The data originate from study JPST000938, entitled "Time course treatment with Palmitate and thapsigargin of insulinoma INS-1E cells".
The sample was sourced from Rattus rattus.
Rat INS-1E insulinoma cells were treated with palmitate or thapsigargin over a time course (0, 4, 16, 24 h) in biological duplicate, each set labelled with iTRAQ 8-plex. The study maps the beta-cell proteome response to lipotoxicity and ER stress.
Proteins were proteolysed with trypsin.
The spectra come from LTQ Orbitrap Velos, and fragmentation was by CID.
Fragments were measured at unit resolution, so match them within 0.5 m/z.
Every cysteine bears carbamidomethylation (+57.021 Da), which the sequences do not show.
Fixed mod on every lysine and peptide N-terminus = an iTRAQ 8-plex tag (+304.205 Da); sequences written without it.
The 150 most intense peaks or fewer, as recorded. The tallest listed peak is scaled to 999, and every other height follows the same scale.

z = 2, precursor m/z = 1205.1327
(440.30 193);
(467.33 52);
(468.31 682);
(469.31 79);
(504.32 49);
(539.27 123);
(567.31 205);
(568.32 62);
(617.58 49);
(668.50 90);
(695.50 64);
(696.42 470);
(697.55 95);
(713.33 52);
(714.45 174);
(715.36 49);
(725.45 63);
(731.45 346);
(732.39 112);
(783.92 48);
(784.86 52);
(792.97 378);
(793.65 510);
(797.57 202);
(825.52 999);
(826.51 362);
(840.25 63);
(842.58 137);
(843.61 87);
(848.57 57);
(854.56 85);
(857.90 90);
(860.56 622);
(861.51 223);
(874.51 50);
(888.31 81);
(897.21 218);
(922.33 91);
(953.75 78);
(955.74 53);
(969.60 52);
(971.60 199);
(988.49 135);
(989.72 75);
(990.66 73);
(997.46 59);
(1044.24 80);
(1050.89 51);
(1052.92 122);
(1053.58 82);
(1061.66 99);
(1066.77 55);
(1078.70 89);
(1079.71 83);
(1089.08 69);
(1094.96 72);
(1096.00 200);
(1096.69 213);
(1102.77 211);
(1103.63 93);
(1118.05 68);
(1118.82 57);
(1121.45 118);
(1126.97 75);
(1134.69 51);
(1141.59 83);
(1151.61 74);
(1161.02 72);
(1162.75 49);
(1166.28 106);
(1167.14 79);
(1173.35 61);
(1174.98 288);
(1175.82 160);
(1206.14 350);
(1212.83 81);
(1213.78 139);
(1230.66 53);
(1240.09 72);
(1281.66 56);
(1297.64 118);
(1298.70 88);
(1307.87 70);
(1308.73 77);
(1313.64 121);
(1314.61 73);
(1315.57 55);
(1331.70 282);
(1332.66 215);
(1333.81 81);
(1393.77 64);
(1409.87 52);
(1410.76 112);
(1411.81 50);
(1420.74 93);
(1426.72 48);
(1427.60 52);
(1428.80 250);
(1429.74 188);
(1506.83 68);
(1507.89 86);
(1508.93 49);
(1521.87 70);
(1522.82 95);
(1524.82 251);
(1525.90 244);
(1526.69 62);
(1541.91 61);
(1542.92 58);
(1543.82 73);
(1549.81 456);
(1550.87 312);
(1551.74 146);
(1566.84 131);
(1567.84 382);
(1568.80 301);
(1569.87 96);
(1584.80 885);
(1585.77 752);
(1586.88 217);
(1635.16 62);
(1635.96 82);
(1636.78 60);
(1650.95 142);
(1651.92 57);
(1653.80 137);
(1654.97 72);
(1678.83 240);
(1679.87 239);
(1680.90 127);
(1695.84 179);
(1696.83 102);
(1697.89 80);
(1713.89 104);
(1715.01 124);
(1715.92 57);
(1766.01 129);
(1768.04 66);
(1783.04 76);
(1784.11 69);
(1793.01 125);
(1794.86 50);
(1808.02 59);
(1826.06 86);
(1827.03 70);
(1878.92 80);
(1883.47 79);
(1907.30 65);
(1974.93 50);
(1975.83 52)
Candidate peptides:
1. YVEEPRTQLEENISELR [0.99]
Mods: only the fixed ones | Precursor mass error: +0.8 ppm | Share of listed intensity explained: 49% | Protein: MICOS complex subunit (Apoo, M0R7V3) | Measured neutral mass: 2408.251 Da | Order taken from the database: P5-R6, Q8-L9, S14-R17
Fragment ions: 504.32 (y4+), 731.45 (y6+), 860.56 (y7+), 1230.66 (y10+), 1331.70 (y11+), 1584.80 (y13+), 792.97 (y13++), 1713.89 (y14+), 468.31 (b1+), 567.31 (b2+), 696.42 (b3+), 825.52 (b4+), 1078.70 (b6+), 1420.74 (b9+), 1549.81 (b10+), 1678.83 (b11+), 1793.01 (b12+), 713.33 (y6-H2O+), 714.45 (y6-NH3+), 1566.84 (y13-H2O+), 1567.84 (y13-NH3+), 1162.75 (b7-NH3+), 440.30 (a1+), 668.50 (a3+), 1151.61 (a7+), 1521.87 (a10+), 971.60 (y16++ or y8-H2O+), 1061.66 (b6-NH3+ or b15++), 469.31 (b1+ isotope), 568.32 (b2+ isotope), 697.55 (b3+ isotope), 715.36 (y6-NH3+ isotope), 732.39 (y6+ isotope), 826.51 (b4+ isotope), 861.51 (y7+ isotope), 1332.66 (y11+ isotope), 1550.87 (b10+ isotope), 1568.80 (y13-NH3+ isotope), 1585.77 (y13+ isotope), 1679.87 (b11+ isotope), 1715.01 (y14+ isotope)